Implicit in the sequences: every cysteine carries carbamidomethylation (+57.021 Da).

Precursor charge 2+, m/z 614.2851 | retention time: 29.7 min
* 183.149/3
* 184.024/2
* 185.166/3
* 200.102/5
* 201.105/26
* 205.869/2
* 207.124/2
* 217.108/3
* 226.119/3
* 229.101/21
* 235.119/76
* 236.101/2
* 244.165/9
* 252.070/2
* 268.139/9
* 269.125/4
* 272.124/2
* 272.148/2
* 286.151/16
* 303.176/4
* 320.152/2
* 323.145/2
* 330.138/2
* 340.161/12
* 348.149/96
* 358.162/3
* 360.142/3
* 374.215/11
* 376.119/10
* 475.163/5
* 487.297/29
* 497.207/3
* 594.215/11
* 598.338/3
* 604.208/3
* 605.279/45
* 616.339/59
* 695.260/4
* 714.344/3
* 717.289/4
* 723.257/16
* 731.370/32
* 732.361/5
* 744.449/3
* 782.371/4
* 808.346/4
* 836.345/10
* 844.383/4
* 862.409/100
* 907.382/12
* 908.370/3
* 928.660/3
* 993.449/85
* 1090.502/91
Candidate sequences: {"HPMMDELAQR": "high"}
Modified residues: none; Formula: C50H82N16O16S2; Matched intensity: 88%; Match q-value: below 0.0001; From protein: GTP-binding protein (LMXM_08_29_2200, E9ALK3); Order not shown by the fragments: Q9-R10
Peak labels: 200.102 (internal AQ); 201.105 (internal PM-CO); 207.124 (a2); 217.108 (b2-H2O); 229.101 (internal PM); 235.119 (b2); 286.151 (y2-NH3); 303.176 (y2); 348.149 (b3-H2O); 358.162 (internal DEL); 360.142 (internal PMM); 374.215 (y3); 376.119 (internal MDE); 487.297 (y4); 594.215 (b5-H2O); 604.208 (internal PMMDE); 605.279 (prec-H2O²⁺); 616.339 (y5); 714.344 (y6-NH3); 717.289 (internal PMMDEL); 723.257 (b6-H2O); 731.370 (y6); 836.345 (b7-H2O); 862.409 (y7); 907.382 (b8-H2O); 993.449 (y8); 1090.502 (y9)

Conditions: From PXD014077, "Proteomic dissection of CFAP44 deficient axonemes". The sample was obtained from Leishmania mexicana MHOM/GT/2001/U1103. Conditions of this sample: strain: MHOM/GT/2001/U1103 Cas9 T7; material: flagellar skeletons (axonemes) of promastigotes; genotype: parental (Cas9 T7); extract: detergent- and salt-insoluble flagellar skeleton fraction. Digestion of the proteins employed trypsin. The instrument in this experiment was Q Exactive; ions were fragmented by HCD.